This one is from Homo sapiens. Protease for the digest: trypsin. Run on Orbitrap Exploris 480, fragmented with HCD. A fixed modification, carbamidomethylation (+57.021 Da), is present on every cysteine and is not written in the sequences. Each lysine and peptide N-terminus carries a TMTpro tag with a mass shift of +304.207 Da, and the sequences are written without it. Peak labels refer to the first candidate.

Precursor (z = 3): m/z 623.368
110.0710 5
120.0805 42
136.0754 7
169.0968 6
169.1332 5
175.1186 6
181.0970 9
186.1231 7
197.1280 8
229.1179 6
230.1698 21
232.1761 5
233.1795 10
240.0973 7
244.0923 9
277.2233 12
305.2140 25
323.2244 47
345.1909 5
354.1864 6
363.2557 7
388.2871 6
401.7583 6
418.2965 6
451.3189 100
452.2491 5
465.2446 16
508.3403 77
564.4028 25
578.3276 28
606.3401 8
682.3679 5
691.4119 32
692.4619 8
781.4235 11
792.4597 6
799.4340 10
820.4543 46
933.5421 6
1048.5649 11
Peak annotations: 229.1179: internal LD, 244.0923: internal DQ, 305.2140: whole tag, 451.3189: y1+, 465.2446: b1+, 564.4028: y2+, 578.3276: b2+, 691.4119: b3+, 692.4619: y3+, 792.4597: a4+, 820.4543: b4+, 933.5421: b5+, 1048.5649: b6+
Putative IDs:
1. CLLELDQQIK - 90%
Elemental formula: C70[13C]14H144N16[15N]4O24S
Explained intensity: 48%
Cleavages seen: 9 of 9
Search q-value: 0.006
Protein match: Spectrin alpha chain, erythrocytic 1 (SPTA1, P02549)
Location: 2101-2110
Order taken from the database: none